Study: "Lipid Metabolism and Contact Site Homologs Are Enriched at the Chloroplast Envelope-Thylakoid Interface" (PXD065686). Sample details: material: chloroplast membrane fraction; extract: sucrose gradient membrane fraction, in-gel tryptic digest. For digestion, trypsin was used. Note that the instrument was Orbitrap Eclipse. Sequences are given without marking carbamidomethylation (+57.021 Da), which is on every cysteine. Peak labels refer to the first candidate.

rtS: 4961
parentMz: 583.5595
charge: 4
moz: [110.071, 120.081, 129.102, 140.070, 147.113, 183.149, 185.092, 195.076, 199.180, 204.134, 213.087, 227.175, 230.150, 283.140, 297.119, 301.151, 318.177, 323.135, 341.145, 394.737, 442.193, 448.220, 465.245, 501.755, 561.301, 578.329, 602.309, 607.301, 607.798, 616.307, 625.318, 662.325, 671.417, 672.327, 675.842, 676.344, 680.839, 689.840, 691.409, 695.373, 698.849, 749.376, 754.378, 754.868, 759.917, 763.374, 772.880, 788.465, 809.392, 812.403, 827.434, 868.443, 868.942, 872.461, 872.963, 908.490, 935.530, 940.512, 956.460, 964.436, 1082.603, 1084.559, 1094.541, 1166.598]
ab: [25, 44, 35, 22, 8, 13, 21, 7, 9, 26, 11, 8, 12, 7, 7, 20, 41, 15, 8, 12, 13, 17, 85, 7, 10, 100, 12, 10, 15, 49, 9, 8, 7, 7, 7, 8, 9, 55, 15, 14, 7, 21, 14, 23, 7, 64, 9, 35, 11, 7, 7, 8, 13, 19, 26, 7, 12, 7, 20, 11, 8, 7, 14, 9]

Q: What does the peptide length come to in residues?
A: 20 residues in total.

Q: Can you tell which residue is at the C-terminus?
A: Residue: lysine (K).

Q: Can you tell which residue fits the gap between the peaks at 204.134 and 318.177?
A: The spacing of 114.043 matches asparagine (N), whose residue mass is 114.043.

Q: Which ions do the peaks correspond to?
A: y1 147.113; y2 204.134; y3 318.177; y4 465.245; y5 578.329; y6 691.409; y7 788.465; y7²⁺ 394.737; y8 935.530; y9 1082.603; y15²⁺ 872.461; b11²⁺ 625.318; b12²⁺ 698.849; y1-H2O 129.102; y3-NH3 301.151; y4-NH3 448.220; y5-NH3 561.301; b2-H2O 213.087; b3-H2O 341.145; b4-H2O 442.193; b10-H2O 1094.541; b11-H2O²⁺ 616.307; b12-H2O²⁺ 689.840; b13-H2O²⁺ 763.374; b14-NH3²⁺ 812.403; b15-H2O²⁺ 868.443; b15-NH3²⁺ 868.942; internal-II-CO 199.180; internal-II 227.175; internal-TK 230.150; internal-PEGQIH 662.325; H immonium 110.071; F immonium 120.081; y15²⁺ M+1 872.963

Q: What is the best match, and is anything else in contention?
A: ETQTKPEGQIHFFPIIFNGK
Probability correct: 0.99
Also possible: none